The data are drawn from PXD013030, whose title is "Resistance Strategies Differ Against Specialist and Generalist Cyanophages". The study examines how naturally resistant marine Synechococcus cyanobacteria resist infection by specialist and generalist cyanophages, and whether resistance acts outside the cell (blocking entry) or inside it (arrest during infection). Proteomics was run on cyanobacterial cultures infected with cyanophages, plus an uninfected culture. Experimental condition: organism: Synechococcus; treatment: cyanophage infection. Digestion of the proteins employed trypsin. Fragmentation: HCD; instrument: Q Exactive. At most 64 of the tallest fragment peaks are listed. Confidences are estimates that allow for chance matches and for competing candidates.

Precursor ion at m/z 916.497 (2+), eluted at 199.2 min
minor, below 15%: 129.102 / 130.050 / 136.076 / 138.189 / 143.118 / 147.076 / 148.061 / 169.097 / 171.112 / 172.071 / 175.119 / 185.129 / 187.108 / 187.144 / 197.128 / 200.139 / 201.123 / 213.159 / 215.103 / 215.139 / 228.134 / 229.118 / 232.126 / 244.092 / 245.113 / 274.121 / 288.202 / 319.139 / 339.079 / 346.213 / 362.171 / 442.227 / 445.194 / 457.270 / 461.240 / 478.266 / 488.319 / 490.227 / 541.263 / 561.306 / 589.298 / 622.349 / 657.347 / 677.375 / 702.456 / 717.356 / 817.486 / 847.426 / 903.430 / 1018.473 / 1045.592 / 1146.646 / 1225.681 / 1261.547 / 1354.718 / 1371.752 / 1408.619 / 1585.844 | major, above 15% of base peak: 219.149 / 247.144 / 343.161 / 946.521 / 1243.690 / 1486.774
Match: VFVDQPTVEDTISILR
Confidence in the match: confident
Modifications: none; Chemical formula: C82H134N20O27; Bonds covered: 12 of 15; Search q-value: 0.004; Stretches of unproven order: V1-F2, T11-I12, S13-I14
Peak assignments: {"175.119": "y1", "187.108": "VD-CO internal", "187.144": "TI-CO internal", "197.128": "TI-H2O internal", "201.123": "TV internal", "215.103": "VD internal", "215.139": "TI internal", "219.149": "a2", "229.118": "VE internal", "244.092": "DQ internal", "247.144": "b2", "288.202": "y2", "343.161": "VDQ internal", "346.213": "b3", "362.171": "FVD internal", "445.194": "TVED internal", "461.240": "b4", "488.319": "y4", "490.227": "FVDQ internal", "561.306": "a5", "589.298": "b5", "622.349": "y11^2", "677.375": "y12-H2O^2", "702.456": "y6", "817.486": "y7", "946.521": "y8", "1045.592": "y9", "1146.646": "y10", "1225.681": "y11-H2O", "1243.690": "y11", "1354.718": "y12-NH3", "1371.752": "y12", "1486.774": "y13", "1585.844": "y14"}